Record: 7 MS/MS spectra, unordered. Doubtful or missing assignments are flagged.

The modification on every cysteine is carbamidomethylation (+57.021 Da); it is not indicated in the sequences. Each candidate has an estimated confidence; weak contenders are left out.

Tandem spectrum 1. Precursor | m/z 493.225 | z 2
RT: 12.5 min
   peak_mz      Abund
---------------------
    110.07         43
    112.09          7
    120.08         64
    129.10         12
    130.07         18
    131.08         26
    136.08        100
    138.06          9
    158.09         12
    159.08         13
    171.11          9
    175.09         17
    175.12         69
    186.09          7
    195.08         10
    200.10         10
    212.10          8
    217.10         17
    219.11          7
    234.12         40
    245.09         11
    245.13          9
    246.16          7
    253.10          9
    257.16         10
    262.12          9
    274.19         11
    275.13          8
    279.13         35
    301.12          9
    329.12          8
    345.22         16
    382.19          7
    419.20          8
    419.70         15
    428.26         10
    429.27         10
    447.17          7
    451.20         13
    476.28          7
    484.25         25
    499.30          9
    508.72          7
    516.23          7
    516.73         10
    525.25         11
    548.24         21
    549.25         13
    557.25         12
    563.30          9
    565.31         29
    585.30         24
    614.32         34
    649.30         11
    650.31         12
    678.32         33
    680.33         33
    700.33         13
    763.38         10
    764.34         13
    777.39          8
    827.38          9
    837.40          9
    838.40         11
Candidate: SAM(+15.99)DGYAVR [0.99]
Share of listed intensity explained: 31%
Peak assignments:
y1+: 175.12
y2+: 274.19
y3+: 345.22
y5+: 565.31
y6+: 680.33
y7+: 827.38
b2+: 159.08
y1-NH3+: 158.09
y2-NH3+: 257.16
a2+: 131.08
immonium R-NH3: 112.09
immonium Y: 136.08

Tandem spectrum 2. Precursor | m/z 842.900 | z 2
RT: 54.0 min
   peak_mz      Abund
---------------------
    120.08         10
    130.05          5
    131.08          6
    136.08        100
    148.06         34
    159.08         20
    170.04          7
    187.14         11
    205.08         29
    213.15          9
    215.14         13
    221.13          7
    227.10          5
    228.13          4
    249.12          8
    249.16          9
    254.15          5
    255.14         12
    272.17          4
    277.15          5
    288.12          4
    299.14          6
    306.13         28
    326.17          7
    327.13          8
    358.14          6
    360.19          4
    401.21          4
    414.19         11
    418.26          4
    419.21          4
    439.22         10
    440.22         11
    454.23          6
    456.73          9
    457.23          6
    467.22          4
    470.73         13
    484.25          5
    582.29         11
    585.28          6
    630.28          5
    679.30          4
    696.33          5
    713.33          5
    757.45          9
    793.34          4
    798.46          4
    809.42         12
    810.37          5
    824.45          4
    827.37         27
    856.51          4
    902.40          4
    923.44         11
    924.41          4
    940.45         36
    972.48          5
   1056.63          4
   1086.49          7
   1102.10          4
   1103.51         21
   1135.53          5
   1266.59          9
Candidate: MPEVQQNIYYITGE [0.99]
Share of listed intensity explained: 71%
Peak assignments:
y1+: 148.06
y2+: 205.08
y3+: 306.13
y4+: 419.21
y5+: 582.29
y8+: 972.48
b3+: 358.14
b5+: 585.28
b6+: 713.33
b7+: 827.37
b8+: 940.45
b9+: 1103.51
b10+: 1266.59
y1-H2O+: 130.05
y3-H2O+: 288.12
y4-H2O+: 401.21
b8-NH3+: 923.44
b9-NH3+: 1086.49
internal TG-CO: 131.08
internal TG: 159.08
internal IT-CO: 187.14
internal IT: 215.14
internal PE: 227.10
internal VQ: 228.13
internal IY-CO: 249.16
internal IY: 277.15
internal YY-CO: 299.14
internal PEV: 326.17
internal YY: 327.13
internal IYY: 440.22
internal PEVQ: 454.23
internal QQNI: 484.25
internal PEVQQN: 696.33
immonium Y: 136.08

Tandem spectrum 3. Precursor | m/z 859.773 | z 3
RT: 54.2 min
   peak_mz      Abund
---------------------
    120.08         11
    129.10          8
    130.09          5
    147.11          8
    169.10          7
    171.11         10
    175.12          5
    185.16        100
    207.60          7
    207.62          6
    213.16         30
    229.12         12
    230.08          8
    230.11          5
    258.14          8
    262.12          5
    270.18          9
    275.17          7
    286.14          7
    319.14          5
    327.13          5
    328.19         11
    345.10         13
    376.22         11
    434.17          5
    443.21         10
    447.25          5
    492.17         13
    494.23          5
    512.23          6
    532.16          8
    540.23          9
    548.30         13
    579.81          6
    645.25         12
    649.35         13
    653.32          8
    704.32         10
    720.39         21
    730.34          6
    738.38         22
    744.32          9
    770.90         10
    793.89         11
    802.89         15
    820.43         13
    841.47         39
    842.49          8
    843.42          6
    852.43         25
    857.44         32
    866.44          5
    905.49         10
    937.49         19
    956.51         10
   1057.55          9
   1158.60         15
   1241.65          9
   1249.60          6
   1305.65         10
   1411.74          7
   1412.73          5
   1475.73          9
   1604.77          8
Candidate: VIN(+0.98)DNFGIVEGLM(+15.99)TTVHATTATQK [0.98]
Share of listed intensity explained: 83%
Peak assignments:
y1+: 147.11
y2+: 275.17
y3+: 376.22
y4+: 447.25
y5+: 548.30
y6+: 649.35
y7+: 720.39
y8+: 857.44
y9+: 956.51
y10+: 1057.55
y11+: 1158.60
y11++: 579.81
y12+: 1305.65
y12++: 653.32
y14+: 1475.73
y14++: 738.38
y15+: 1604.77
y15++: 802.89
y16++: 852.43
y18++: 937.49
b2+: 213.16
b3+: 328.19
b4+: 443.21
b6+: 704.32
y1-H2O+: 129.10
y1-NH3+: 130.09
y2-NH3+: 258.14
y12-CH4SO+: 1241.65
y14-CH4SO+: 1411.74
y15-CH4SO++: 770.90
y15-H2O++: 793.89
y16-CH4SO++: 820.43
y16-H2O++: 843.42
y18-CH4SO++: 905.49
b5-NH3+: 540.23
b7-NH3+: 744.32
a2+: 185.16
internal GI: 171.11
internal IN(+0.98): 229.12
internal DN: 230.08
internal TQ: 230.11
internal NF: 262.12
internal GIV: 270.18
internal VEG: 286.14
internal NFG: 319.14
internal N(+0.98)DN: 345.10
internal DNFG: 434.17
internal N(+0.98)DNF: 492.17
immonium F: 120.08

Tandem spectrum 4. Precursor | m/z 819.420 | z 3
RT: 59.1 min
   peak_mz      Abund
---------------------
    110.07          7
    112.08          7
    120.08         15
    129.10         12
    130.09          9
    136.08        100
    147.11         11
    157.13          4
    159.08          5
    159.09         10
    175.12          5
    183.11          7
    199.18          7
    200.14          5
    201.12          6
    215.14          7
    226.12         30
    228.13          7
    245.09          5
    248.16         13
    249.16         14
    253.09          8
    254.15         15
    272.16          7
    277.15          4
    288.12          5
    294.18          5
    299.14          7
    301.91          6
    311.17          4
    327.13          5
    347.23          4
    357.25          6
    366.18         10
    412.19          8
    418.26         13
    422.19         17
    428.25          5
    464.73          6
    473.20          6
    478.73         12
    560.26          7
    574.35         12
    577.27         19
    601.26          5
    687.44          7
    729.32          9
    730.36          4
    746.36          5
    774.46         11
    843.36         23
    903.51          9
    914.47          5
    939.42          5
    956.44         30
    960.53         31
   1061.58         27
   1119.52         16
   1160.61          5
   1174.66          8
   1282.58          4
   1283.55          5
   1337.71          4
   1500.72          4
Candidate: M(+15.99)PEVQQNIYYITGESLK(+27.99)AVTK [0.85]
Share of listed intensity explained: 67%
Peak assignments:
y1+: 147.11
y2+: 248.16
y3+: 347.23
y4+: 418.26
y5+: 574.35
y6+: 687.44
y7+: 774.46
y8+: 903.51
y9+: 960.53
y10+: 1061.58
y11+: 1174.66
y12+: 1337.71
b2+: 245.09
b4+: 473.20
b5+: 601.26
b6+: 729.32
b7+: 843.36
b8+: 956.44
b9+: 1119.52
b10+: 1282.58
y1-H2O+: 129.10
y1-NH3+: 130.09
y4-NH3++: 201.12
b8-NH3+: 939.42
internal TG: 159.08
internal VQ-CO: 200.14
internal IT: 215.14
internal VQ: 228.13
internal IY-CO: 249.16
internal ITG-H2O: 254.15
internal ITG: 272.16
internal IY: 277.15
internal TGE: 288.12
internal YY-CO: 299.14
internal YY: 327.13
immonium Y: 136.08

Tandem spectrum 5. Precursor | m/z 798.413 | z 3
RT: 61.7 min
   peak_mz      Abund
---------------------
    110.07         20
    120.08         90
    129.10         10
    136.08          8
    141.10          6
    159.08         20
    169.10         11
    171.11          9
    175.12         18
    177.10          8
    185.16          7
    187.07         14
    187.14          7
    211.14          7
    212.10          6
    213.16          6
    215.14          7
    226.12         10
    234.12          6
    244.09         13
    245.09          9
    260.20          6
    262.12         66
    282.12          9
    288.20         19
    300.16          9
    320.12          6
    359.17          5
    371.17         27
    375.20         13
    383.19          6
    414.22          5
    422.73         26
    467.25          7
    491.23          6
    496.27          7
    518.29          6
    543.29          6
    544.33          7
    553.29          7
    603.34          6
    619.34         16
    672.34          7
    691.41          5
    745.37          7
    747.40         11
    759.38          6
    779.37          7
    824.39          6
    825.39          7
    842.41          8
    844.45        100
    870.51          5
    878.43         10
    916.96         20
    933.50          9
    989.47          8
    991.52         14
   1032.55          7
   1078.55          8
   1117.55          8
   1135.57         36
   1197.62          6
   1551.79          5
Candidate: FNLPAW(+15.99)PTTTIGSFPQTTEIR [0.75]
Peak assignments:
y1+: 175.12
y2+: 288.20
y4+: 518.29
y5+: 619.34
y6+: 747.40
y7+: 844.45
y7++: 422.73
y8+: 991.52
y8++: 496.27
y9+: 1078.55
y10+: 1135.57
y14+: 1551.79
b2+: 262.12
b3+: 375.20
b5+: 543.29
b6+: 745.37
b7+: 842.41
y7-NH3++: 414.22
y10-H2O+: 1117.55
y16-H2O++: 916.96
b2-NH3+: 245.09
b7-NH3+: 825.39
a2+: 234.12
internal PA-CO: 141.10
internal PA: 169.10
internal IG: 171.11
internal TI-CO: 187.14
internal LP: 211.14
internal TI: 215.14
internal PQ: 226.12
internal PTT: 300.16
internal PAW(+15.99): 371.17
immonium F: 120.08

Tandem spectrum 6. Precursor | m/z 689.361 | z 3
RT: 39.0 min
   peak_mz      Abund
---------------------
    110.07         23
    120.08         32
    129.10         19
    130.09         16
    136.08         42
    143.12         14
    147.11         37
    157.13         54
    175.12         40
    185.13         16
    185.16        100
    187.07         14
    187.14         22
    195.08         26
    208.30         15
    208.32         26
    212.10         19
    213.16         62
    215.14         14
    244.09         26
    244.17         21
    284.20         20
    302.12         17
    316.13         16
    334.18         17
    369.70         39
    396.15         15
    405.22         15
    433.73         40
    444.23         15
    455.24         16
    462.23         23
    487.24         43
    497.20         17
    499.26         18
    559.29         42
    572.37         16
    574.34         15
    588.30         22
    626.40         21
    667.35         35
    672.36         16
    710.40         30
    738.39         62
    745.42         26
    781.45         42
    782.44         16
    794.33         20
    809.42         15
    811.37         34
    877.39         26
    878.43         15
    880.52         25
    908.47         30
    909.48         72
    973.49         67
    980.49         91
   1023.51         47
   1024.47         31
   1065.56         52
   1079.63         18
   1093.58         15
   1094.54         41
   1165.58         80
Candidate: RAEAAPAAAGGGLPGM(+15.99)LPW(+31.99)PK [0.65]; RAEAAPAAAGGGLP(+15.99)GMLPW(+31.99)PK [0.20]
The fragments leave the site open.
Peak assignments, taking the likeliest candidate:
y1+: 147.11
y2+: 244.17
y3+: 462.23
y4+: 559.29
y8+: 973.49
y8++: 487.24
b5+: 499.26
b7+: 667.35
b7++: 334.18
b8+: 738.39
b8++: 369.70
b9+: 809.42
b9++: 405.22
b10++: 433.73
b12+: 980.49
b13+: 1093.58
y1-H2O+: 129.10
y1-NH3+: 130.09
y8-CH4SO+: 909.48
a8+: 710.40
internal PGM(+15.99): 302.12

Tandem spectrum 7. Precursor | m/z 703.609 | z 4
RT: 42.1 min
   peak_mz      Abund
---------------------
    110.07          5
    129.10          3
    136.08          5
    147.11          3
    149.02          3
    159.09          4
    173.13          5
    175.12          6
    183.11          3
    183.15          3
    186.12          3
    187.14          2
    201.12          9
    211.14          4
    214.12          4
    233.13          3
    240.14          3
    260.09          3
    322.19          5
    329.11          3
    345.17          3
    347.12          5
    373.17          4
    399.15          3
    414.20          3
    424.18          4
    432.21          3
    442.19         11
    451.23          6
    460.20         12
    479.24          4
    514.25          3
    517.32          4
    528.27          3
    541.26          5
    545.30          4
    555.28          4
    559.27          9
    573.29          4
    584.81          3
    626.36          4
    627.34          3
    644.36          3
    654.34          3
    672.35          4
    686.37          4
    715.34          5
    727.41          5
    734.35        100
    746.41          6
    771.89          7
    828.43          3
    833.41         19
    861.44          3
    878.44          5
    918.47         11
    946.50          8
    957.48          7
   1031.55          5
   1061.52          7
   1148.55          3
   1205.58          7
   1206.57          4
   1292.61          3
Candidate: M(+15.99)LNKPVEEVNVITCHLGN(+0.98)GGSVTAVR [0.85]
Share of listed intensity explained: 19%
Peak assignments:
y1+: 175.12
y8+: 746.41
y9+: 861.44
y10+: 918.47
y11+: 1031.55
y12++: 584.81
y14++: 715.34
y15++: 771.89
y17++: 878.44
b7+: 828.43
b8+: 957.48
b8++: 479.24
y10-NH3++: 451.23
a2+: 233.13
immonium H: 110.07

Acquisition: Proteins were subjected to digestion with trypsin. Recorded with HCD fragmentation (instrument: Q Exactive).